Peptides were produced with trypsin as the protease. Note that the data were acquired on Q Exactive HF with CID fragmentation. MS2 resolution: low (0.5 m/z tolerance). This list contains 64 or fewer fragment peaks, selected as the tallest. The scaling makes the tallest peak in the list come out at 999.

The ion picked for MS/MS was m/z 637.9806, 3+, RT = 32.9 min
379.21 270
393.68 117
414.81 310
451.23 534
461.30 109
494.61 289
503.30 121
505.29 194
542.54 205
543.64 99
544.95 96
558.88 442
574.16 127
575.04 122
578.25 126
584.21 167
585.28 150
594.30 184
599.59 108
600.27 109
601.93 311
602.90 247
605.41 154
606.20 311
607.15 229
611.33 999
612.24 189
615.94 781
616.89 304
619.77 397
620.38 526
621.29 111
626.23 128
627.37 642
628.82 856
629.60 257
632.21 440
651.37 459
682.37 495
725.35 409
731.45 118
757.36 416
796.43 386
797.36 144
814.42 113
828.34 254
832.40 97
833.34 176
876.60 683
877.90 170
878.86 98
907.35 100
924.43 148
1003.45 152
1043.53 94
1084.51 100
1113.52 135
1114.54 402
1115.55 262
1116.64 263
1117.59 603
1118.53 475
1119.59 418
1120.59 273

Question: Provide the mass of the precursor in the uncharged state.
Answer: From (m/z − 1.00728) × 3 we get 1910.920 Da.

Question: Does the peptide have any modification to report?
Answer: Yes, this peptide has a TMTpro tag on the N-terminus, carbamidomethylation on C6, carbamidomethylation on C10 and a TMTpro tag on K11.

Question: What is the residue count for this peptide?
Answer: It contains 11 residues.

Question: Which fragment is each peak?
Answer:
379.21 → b4^2
414.81 → b5^2
451.23 → y1
505.29 → b2
558.88 → b7^2
578.25 → y7^2
594.30 → y2-NH3
611.33 → y2
612.24 → y2+i
615.94 → b8^2
620.38 → b3
621.29 → b3+i
632.21 → prec-H2O^3
651.37 → b9^2
682.37 → y3
731.45 → b10^2
757.36 → b4
796.43 → y4
797.36 → y4+i
828.34 → b5
924.43 → y5
1084.51 → y6
1116.64 → b7

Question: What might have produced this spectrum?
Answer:
1. (tmtpro)-AEDHAC(cam)QNAC(cam)K(tmtpro)	secure

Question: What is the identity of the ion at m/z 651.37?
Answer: Ion: b9^2. m/z: 651.37. Corresponds to the first 9 residues (AEDHACQNA), charge 2+.

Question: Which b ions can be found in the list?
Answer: b2, b3, b4, b5, b7, b8, b9 and b10.